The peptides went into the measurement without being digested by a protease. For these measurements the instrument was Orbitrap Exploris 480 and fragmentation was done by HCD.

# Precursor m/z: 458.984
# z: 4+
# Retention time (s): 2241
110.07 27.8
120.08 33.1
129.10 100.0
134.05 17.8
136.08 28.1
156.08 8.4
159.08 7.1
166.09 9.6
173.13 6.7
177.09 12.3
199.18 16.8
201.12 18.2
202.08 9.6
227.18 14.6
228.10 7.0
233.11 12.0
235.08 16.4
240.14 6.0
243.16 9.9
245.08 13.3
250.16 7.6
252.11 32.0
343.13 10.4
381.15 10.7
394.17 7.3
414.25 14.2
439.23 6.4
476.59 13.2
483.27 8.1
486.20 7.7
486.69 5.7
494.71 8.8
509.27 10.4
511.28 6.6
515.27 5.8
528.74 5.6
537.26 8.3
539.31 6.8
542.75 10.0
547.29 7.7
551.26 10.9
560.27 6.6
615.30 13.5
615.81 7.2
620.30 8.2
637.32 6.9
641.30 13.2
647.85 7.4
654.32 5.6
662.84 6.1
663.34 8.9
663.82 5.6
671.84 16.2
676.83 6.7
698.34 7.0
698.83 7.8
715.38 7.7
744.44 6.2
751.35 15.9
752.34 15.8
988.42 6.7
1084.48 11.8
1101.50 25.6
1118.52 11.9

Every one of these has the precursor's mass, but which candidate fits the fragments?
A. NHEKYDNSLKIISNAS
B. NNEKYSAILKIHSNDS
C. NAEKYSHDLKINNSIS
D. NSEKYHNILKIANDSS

Result: A, NHEKYDNSLKIISNAS. Number of matched b and y ions: 11 for A, 0 for B, 0 for C and 1 for D.

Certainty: 99%
Peak identities: imm. H 110.07, imm. Y 136.08, y2-H2O 159.08, y2 177.09, b2-NH3 235.08, b2 252.11, b3 381.15, b6^2+ 394.17, b8-NH3^2+ 486.20, b8^2+ 494.71, b9^2+ 551.26, b10^2+ 615.30, y12^2+ 662.84, b11-NH3^2+ 663.34, b11^2+ 671.84, b8 988.42, b9 1101.50